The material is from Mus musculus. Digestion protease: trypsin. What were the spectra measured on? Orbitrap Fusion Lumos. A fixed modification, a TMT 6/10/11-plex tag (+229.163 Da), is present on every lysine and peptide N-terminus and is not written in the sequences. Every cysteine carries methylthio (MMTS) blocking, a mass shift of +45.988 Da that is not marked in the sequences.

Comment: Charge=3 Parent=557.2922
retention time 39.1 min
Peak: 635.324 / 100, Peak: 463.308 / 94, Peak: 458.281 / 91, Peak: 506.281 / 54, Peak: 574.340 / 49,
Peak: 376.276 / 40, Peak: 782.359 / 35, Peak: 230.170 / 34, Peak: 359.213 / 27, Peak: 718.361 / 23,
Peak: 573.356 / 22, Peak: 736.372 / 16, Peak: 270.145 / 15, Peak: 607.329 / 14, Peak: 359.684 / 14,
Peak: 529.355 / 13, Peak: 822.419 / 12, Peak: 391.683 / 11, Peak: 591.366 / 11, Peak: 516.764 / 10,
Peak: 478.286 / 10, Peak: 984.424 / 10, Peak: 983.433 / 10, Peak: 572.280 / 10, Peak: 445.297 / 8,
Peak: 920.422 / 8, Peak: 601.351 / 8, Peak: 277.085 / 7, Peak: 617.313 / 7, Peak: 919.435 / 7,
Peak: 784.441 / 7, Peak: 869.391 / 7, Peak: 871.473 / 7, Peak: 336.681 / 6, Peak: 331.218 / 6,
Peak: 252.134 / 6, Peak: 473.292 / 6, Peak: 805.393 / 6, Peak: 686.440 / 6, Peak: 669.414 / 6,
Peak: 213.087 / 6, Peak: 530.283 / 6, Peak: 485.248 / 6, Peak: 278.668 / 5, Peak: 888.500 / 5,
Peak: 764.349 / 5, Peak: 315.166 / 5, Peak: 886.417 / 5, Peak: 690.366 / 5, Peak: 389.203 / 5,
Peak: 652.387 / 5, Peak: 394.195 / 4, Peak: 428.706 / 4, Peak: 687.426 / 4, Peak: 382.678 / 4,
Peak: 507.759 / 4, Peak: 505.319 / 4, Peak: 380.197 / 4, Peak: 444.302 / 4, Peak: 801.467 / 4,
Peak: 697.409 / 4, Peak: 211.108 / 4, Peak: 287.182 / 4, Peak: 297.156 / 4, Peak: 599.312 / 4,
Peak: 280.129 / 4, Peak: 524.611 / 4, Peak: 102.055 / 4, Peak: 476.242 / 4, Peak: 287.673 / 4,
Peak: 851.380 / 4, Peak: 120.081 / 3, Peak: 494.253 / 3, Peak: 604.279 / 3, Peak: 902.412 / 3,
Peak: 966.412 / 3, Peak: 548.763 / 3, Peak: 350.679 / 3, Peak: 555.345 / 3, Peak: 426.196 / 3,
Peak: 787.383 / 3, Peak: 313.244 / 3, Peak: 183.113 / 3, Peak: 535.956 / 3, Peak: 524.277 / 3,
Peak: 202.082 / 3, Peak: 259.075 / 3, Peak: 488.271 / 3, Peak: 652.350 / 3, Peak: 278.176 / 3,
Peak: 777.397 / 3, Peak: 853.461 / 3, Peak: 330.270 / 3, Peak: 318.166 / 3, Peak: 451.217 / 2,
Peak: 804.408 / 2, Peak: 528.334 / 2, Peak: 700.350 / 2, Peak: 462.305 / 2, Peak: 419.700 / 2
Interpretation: EFEM(ox)SNLQ(-nh3)SK, 55% / EFEM(ox)SN(-nh3)LQSK, 10%
Positional isomers that this scan does not fully resolve.
Observed mass: 1668.855 Da
Peak assignments (best match): 102.055 E immonium | 120.081 F immonium | 202.082 int. SN | 230.170 intact tag | 259.075 int. EM(ox)-H2O | 277.085 int. EM(ox) | 278.668 y3-H2O++ | 287.673 y3++ | 297.156 int. SNL-H2O | 315.166 int. SNL | 331.218 a1 | 359.213 b1 | 376.276 y1 | 426.196 int. SNLQ(-nh3) | 445.297 y2-H2O | 463.308 y2 | 478.286 a2 | 488.271 b2-H2O | 506.281 b2 | 535.956 parent-CH4SO+++ | 574.340 y3 | 607.329 a3 | 617.313 b3-H2O | 635.324 b3 | 669.414 y4-H2O | 687.426 y4 | 718.361 b4-CH4SO | 764.349 b4-H2O | 782.359 b4 | 784.441 y5-NH3 | 801.467 y5 | 805.393 b5-CH4SO | 851.380 b5-H2O | 869.391 b5 | 871.473 y6-NH3 | 888.500 y6 | 919.435 b6-CH4SO | 966.412 b6-NH3 | 983.433 b6